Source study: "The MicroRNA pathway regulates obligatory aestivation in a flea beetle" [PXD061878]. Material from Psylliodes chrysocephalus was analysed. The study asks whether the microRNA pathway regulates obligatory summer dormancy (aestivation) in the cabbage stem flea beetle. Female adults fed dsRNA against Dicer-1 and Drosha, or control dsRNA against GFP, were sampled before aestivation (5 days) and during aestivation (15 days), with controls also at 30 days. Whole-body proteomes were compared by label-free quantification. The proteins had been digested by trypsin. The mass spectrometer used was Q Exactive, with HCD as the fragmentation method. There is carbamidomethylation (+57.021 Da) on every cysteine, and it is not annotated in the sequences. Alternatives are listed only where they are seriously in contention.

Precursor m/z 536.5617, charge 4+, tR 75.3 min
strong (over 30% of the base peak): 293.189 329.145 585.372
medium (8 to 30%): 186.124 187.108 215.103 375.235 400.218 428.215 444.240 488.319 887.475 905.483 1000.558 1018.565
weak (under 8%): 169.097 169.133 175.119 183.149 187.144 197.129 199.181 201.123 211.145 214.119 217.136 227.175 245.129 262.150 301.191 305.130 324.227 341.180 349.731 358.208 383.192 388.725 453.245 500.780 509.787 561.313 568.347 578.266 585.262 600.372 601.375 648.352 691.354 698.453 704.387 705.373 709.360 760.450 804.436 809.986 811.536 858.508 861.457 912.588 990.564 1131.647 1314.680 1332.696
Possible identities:
* DVNVPVIGGHSGVTIIPLLSR (99%)
Mods: none | Molecular formula: C96H163N27O28 | Explained intensity: 75% | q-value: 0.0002 | Protein's organism: Psylliodes chrysocephalus | Neutral mass: 2142.218 Da
Peak annotations:
m/z 585.372: y5
m/z 329.145: b3
m/z 293.189: y5(2+)
m/z 187.108: a2
m/z 215.103: b2
m/z 428.215: b4
m/z 375.235: y3
m/z 488.319: y4
m/z 186.124: internal VN-CO
m/z 400.218: a4
m/z 183.149: internal IP-CO
m/z 169.133: internal VP-CO
m/z 197.129: internal VP
m/z 214.119: internal VN
m/z 858.508: y17(2+)
m/z 211.145: internal IP
m/z 175.119: y1
m/z 698.453: y6
m/z 262.150: y2
m/z 1332.696: b14
m/z 561.313: internal PVIGGH
m/z 568.347: y5-NH3
m/z 760.450: y15(2+)
m/z 201.123: internal VT
m/z 1314.680: b14-H2O
m/z 358.208: y3-NH3
m/z 912.588: y8
m/z 324.227: internal IIP
m/z 349.731: y6(2+)
m/z 811.536: y7
m/z 199.181: internal II-CO
m/z 227.175: internal II
m/z 809.986: y16(2+)